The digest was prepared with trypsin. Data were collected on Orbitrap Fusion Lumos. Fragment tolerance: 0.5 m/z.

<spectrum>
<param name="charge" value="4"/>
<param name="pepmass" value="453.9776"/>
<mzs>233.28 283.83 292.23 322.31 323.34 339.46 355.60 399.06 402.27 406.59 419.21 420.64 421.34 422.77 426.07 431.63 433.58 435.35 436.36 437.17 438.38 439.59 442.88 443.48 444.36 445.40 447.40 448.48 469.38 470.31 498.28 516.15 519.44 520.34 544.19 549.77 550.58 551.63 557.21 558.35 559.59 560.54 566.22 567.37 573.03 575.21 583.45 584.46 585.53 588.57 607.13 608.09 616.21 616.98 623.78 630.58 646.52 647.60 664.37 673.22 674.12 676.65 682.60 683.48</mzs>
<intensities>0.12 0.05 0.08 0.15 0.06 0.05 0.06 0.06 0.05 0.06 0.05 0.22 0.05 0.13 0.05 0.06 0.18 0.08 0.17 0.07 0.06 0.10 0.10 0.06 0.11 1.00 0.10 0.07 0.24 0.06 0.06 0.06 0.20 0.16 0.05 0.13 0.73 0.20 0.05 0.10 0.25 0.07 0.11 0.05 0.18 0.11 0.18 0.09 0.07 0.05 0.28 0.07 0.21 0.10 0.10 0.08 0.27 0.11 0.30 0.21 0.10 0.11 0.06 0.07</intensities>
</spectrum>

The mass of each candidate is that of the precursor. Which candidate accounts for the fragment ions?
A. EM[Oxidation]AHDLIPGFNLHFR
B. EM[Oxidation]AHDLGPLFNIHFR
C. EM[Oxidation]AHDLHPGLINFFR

(C)
Matching b and y ions: 7 for A, 6 for B and 16 for C.

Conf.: probable
Assignments: y2 at 322.31 | y3 at 469.38 | y3 isotope at 470.31 | b10-H2O++ or y9++ at 550.58 | b10++ at 559.59 | y4 at 583.45 | y4 isotope at 584.46 | b11++ at 616.21 | b12++ at 673.22